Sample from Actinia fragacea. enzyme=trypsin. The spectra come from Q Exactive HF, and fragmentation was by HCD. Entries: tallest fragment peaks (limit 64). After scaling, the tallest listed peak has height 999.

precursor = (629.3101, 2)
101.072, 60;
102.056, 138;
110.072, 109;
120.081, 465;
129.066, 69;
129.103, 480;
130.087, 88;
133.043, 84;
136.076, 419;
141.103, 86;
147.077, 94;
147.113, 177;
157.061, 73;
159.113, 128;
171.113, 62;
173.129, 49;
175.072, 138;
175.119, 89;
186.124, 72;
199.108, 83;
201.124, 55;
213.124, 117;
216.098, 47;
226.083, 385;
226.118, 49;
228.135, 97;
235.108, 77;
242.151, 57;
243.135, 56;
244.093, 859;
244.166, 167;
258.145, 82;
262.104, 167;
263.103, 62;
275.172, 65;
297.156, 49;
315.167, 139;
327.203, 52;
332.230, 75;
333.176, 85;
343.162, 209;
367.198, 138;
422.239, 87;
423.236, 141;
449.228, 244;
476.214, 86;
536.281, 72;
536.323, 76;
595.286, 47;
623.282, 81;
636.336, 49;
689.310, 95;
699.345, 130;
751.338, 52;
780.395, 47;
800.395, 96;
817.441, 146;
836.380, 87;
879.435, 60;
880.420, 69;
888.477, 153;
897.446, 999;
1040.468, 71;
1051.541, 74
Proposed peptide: SSSVPTYNFQK
Confidence: 0.99
Modifications: none
Formula: C56H84N14O19
Calculated monoisotopic mass: 1256.6037 Da
Precursor mass error: +1.5 ppm
Bond coverage: 9 of 10
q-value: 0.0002
Identified fragments:
* 101.072 = imm Q
* 120.081 = imm F
* 129.103 = y1-18
* 130.087 = y1-17
* 136.076 = imm Y
* 147.077 = a2
* 147.113 = y1
* 157.061 = b2-18
* 171.113 = internal PT-28
* 175.072 = b2
* 199.108 = internal PT
* 244.093 = b3-18
* 258.145 = y2-17
* 262.104 = b3
* 275.172 = y2
* 343.162 = b4-18
* 422.239 = y3
* 449.228 = y7^2+
* 476.214 = internal PTYN
* 536.281 = y4
* 623.282 = internal PTYNF
* 699.345 = y5
* 751.338 = internal PTYNFQ
* 800.395 = y6
* 836.380 = b8
* 879.435 = y7-18
* 880.420 = y7-17
* 897.446 = y7